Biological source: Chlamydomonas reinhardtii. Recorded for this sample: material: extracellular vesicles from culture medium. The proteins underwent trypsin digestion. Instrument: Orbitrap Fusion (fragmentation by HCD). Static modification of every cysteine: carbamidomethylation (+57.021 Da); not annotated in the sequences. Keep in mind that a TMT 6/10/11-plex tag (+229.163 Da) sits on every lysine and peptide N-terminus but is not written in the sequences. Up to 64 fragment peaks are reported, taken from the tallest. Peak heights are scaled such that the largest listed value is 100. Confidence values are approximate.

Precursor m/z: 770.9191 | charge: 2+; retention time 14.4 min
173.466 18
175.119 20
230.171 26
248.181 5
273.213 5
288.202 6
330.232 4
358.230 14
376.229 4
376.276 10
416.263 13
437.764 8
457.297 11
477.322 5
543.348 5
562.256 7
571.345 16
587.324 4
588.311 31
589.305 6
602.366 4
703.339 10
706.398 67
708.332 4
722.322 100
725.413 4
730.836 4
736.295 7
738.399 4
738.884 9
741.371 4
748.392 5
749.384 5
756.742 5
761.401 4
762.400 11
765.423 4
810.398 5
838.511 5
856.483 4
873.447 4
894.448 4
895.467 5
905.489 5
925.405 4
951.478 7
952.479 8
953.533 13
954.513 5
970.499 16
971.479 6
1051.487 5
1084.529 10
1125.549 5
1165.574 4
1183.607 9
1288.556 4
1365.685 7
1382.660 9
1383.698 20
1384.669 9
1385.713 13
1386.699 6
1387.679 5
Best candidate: QVNPGLN[+0.9840]GDQIR
Confidence in the match: 99%
Formula: C62[13C]4H110N19[15N]O22
Monoisotopic mass: 1539.8208 Da
Mass error: +1.8 ppm
From protein: Uncharacterized protein (CHLRE_06g270750v5, A0A2K3DND3)
Residues: 37-48
Organism: Chlamydomonas reinhardtii
Ions assigned:
  588.311 y5
  230.171 intact tag
  175.119 y1
  571.345 b3
  970.499 y9
  358.230 b1
  416.263 y3
  953.533 b7
  762.400 prec-NH3^2
  457.297 b2
  703.339 y6
  1084.529 y10
  1183.607 y11
  952.479 y9-H2O
  288.202 y2
  543.348 a3
  838.511 b6
  873.447 y8
  725.413 b5
  330.232 a1